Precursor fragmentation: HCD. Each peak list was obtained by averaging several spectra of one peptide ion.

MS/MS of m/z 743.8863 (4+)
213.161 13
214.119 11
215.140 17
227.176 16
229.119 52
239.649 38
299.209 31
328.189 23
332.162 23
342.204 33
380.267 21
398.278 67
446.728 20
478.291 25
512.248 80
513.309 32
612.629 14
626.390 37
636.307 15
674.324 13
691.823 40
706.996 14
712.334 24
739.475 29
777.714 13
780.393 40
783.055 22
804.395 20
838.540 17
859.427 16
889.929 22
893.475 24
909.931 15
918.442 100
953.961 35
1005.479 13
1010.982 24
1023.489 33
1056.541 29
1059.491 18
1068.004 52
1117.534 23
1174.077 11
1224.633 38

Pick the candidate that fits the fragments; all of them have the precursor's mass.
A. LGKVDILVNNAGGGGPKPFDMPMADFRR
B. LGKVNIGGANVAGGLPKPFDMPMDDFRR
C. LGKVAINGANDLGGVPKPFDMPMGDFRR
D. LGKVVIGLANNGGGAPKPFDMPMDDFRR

It's A: LGKVDILVNNAGGGGPKPFDMPMADFRR.

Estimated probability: 99%
Fragment matches:
- 213.161: int. LV
- 214.119: int. VN
- 227.176: int. IL
- 229.119: int. DI
- 239.649: y3^2
- 299.209: b3
- 328.189: int. VDI
- 342.204: int. DIL
- 380.267: b4-18
- 398.278: b4
- 446.728: y7^2
- 478.291: y3
- 512.248: y8^2
- 513.309: b5
- 612.629: y17^3
- 626.390: b6
- 636.307: y18^3
- 674.324: y19^3
- 691.823: y11^2
- 712.334: y20^3
- 739.475: b7
- 783.055: y22^3
- 804.395: y13^2
- 838.540: b8
- 889.929: y16^2
- 909.931: y17-17^2
- 918.442: y17^2
- 953.961: y18^2
- 1005.479: y8-18
- 1010.982: y19^2
- 1023.489: y8
- 1059.491: y20-17^2
- 1068.004: y20^2
- 1117.534: y21^2
- 1174.077: y22^2